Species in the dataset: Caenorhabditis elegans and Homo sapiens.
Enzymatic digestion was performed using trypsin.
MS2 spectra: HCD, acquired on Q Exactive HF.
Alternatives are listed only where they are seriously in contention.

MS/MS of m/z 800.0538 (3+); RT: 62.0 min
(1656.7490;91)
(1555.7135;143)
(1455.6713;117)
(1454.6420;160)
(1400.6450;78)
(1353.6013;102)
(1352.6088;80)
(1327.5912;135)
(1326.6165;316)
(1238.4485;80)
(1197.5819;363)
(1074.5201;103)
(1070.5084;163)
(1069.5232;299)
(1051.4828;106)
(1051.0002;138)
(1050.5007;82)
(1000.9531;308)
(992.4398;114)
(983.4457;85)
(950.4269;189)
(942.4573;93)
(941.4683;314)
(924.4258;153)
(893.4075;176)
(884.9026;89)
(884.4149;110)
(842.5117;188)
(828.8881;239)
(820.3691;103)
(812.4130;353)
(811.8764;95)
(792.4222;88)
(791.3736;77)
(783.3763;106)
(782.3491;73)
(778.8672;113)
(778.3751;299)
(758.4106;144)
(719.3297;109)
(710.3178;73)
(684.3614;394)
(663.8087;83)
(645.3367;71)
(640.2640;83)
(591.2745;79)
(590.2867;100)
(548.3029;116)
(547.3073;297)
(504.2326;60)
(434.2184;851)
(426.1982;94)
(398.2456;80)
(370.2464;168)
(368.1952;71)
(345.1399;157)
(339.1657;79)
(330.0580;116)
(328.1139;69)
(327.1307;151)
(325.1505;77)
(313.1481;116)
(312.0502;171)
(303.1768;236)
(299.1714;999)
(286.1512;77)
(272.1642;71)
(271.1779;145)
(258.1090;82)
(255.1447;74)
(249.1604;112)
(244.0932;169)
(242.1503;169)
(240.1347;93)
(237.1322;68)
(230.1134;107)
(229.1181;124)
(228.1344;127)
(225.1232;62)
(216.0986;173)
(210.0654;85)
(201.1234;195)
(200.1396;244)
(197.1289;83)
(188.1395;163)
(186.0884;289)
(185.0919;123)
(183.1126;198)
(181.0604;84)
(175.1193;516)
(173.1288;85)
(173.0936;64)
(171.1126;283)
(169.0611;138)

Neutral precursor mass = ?
By the relation M = (m/z − 1.00728) × 3, M is 2397.140 Da.

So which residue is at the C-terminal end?
Arginine (R).

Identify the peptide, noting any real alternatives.
* LGQVTNETTQEQQEQHIMQR (prob. 99%)

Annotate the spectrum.
171.1126 = b2; 173.1288 = int. VT-CO; 175.1193 = y1; 183.1126 = int. VT-H2O; 186.0884 = int. GQ; 200.1396 = int. QV-CO; 201.1234 = int. VT; 216.0986 = int. TN; 228.1344 = int. QV; 230.1134 = int. TQ; 244.0932 = int. NE; 258.1090 = int. QE; 271.1779 = a3; 286.1512 = y2-NH3; 299.1714 = b3; 303.1768 = y2; 327.1307 = int. TNE-H2O; 345.1399 = int. TNE; 370.2464 = a4; 398.2456 = b4; 434.2184 = y3; 547.3073 = y4; 590.2867 = y9-H2O++; 663.8087 = y10++; 684.3614 = y5; 719.3297 = y11-NH3++; 778.3751 = y12++; 812.4130 = y6; 820.3691 = y13-NH3++; 828.8881 = y13++; 884.4149 = y14-H2O++; 884.9026 = y14-NH3++; 893.4075 = y14++; 924.4258 = y7-NH3; 941.4683 = y7; 950.4269 = y15++; 992.4398 = y16-NH3++; 1000.9531 = y16++; 1050.5007 = y17++; 1051.0002 = y17++ isotope; 1069.5232 = y8; 1197.5819 = y9; 1326.6165 = y10; 1555.7135 = y12; 1656.7490 = y13

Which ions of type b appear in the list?
b2, b3 and b4.

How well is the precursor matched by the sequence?
The calculated m/z is 800.0520, so the error is +2.2 ppm.

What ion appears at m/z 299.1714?
m/z 299.1714 is due to b3, that is, the first 3 residues (LGQ), charge 1+.